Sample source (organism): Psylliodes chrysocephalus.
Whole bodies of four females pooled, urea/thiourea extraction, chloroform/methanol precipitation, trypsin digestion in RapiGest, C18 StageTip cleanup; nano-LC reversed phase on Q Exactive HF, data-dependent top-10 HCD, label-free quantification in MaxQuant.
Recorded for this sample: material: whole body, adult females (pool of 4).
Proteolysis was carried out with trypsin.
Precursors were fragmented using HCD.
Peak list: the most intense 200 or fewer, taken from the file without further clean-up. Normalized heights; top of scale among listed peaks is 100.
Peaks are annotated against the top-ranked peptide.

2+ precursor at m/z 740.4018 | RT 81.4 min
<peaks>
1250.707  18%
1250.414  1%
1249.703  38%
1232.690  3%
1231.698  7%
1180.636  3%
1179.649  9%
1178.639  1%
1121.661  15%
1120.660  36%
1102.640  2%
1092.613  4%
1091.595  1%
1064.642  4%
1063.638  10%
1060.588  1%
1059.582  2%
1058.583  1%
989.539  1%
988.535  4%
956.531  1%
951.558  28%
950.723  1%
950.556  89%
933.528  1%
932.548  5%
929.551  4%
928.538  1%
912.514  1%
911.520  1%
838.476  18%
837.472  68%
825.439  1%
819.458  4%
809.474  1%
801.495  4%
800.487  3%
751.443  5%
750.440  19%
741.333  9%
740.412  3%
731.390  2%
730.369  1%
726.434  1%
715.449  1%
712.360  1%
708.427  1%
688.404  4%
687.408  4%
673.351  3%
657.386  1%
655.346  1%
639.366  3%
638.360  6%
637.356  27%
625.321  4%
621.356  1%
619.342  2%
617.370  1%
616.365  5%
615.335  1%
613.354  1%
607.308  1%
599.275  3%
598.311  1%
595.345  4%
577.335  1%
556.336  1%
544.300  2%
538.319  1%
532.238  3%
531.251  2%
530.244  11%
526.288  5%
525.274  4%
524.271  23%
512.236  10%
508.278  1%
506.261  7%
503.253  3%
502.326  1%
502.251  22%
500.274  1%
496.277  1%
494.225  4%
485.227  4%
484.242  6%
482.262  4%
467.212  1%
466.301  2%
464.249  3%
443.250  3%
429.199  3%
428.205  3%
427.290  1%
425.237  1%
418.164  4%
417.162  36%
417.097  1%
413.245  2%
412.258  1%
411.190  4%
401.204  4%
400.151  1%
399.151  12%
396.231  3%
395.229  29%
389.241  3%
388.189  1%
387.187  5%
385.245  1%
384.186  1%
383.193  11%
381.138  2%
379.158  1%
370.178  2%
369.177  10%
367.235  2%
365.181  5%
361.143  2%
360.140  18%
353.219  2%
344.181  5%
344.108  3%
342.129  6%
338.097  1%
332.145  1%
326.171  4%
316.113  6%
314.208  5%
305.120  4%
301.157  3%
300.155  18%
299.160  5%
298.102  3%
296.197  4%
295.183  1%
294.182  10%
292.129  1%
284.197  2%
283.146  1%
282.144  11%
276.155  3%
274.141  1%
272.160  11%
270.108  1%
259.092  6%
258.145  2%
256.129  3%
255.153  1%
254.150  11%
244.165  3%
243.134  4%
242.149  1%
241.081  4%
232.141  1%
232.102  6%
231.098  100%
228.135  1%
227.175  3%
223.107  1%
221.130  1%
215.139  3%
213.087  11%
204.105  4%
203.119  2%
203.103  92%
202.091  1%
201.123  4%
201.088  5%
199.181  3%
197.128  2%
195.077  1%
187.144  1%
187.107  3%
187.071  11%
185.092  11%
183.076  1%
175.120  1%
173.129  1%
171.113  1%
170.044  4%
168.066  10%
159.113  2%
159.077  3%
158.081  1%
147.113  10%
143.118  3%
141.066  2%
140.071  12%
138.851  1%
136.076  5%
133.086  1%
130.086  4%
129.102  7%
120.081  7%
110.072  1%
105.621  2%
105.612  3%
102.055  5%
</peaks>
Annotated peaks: 147.113 -> y(1) +K | 294.182 -> y(2) +F | 395.229 -> y(3) +T | 524.271 -> y(4) +E | 637.356 -> y(5) +L | 750.440 -> y(6) +I | 837.472 -> y(7) +S | 950.556 -> y(8) +L | 1063.638 -> y(9) +I | 1120.660 -> y(10) +G | 1249.703 -> y(11) +E | 231.098 -> b(2) +TE | 360.140 -> b(3) +E | 417.162 -> b(4) +G | 530.244 -> b(5) +I | 730.369 -> b(7) +LS | 956.531 -> b(9) +IL | 129.102 -> y(1)-H2O | 130.086 -> y(1)-NH3 | 506.261 -> y(4)-H2O | 619.342 -> y(5)-H2O | 819.458 -> y(7)-H2O | 932.548 -> y(8)-H2O | 933.528 -> y(8)-NH3 | 1231.698 -> y(11)-H2O | 213.087 -> b(2)-H2O | 342.129 -> b(3)-H2O | 399.151 -> b(4)-H2O | 512.236 -> b(5)-H2O | 625.321 -> b(6)-H2O | 825.439 -> b(8)-H2O | 203.103 -> a(2) | 332.145 -> a(3) | 502.251 -> a(5) | 928.538 -> a(9) | 731.390 -> p-H2O²⁺ | 143.118 -> GI-CO internal | 159.077 -> EG-CO internal | 171.113 -> GI internal | 173.129 -> LS-CO internal | 187.071 -> EG internal | 199.181 -> IL-CO internal | 201.123 -> LS internal | 215.139 -> LE-CO internal | 227.175 -> IL internal | 241.081 -> EE-H2O internal | 243.134 -> LE internal | 259.092 -> EE internal | 282.144 -> EGI-H2O internal | 284.197 -> GIL internal | 296.197 -> ILS-H2O internal | 298.102 -> EEG-H2O internal | 300.155 -> EGI internal | 314.208 -> ILS internal | 316.113 -> EEG internal | 326.171 -> LET-H2O internal | 344.181 -> LET internal | 427.290 -> ILSI internal | 429.199 -> EEGI internal | 443.250 -> SILE internal | 102.055 -> immonium E | 120.081 -> immonium F | 204.105 -> a(2) 13C | 232.102 -> b(2) 13C | 283.146 -> EGI-H2O internal 13C | 295.183 -> y(2) 13C | 301.157 -> EGI internal 13C | 361.143 -> b(3) 13C | 396.231 -> y(3) 13C | 400.151 -> b(4)-H2O 13C | 418.164 -> b(4) 13C | 503.253 -> a(5) 13C | 525.274 -> y(4) 13C | 531.251 -> b(5) 13C | 638.360 -> y(5) 13C | 639.366 -> y(5) 13C2 | 751.443 -> y(6) 13C | 838.476 -> y(7) 13C | 951.558 -> y(8) 13C | 1064.642 -> y(9) 13C | 1121.661 -> y(10) 13C | 1250.707 -> y(11) 13C
Candidates, best first:
#1 TEEGILSILETFK [99%]
PTMs: none | Mass error: +1.5 ppm | Intensity explained: 75% | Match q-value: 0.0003 | Neutral mass: 1478.789 Da | Residues whose order the peaks leave open: T1-E2